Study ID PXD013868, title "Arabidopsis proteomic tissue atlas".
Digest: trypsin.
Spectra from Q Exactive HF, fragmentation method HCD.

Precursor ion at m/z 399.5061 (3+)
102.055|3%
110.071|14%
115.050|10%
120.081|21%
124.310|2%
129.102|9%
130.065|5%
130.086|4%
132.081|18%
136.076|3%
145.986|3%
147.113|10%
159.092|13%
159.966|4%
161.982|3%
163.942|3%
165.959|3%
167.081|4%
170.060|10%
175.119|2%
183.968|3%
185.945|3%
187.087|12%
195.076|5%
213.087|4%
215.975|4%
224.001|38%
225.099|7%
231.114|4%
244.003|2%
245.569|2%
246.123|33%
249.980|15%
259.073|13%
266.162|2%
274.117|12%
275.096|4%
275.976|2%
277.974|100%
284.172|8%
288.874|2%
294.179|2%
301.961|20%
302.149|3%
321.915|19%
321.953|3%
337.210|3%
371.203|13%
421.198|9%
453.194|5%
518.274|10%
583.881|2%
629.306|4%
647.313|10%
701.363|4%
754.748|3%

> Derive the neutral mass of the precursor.
Take the m/z, subtract 1.00728, multiply what remains by 3, and you get 1195.496 Da.

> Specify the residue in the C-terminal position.
Residue: lysine (K).

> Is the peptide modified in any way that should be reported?
Yep: oxidation on M4.

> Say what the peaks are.
| m/z | ion |
|---|---|
| 147.113 | y1 +K |
| 284.172 | y2 +H |
| 371.203 | y3 +S |
| 518.274 | y4 +F |
| 647.313 | y5 +E |
| 274.117 | b2 +SW |
| 129.102 | y1-H2O |
| 130.086 | y1-NH3 |
| 266.162 | y2-H2O |
| 629.306 | y5-H2O |
| 453.194 | y7-H2O^2+ |
| 246.123 | a2 |
| 102.055 | imm(E) |
| 110.071 | imm(H) |
| 120.081 | imm(F) |
| 159.092 | imm(W) |

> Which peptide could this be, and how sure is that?
1. SWEM(ox)EFSHK	0.98

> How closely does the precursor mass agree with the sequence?
The m/z should be 399.5062 in theory, so the error is -0.3 ppm.

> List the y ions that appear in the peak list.
y1, y2, y3, y4 and y5.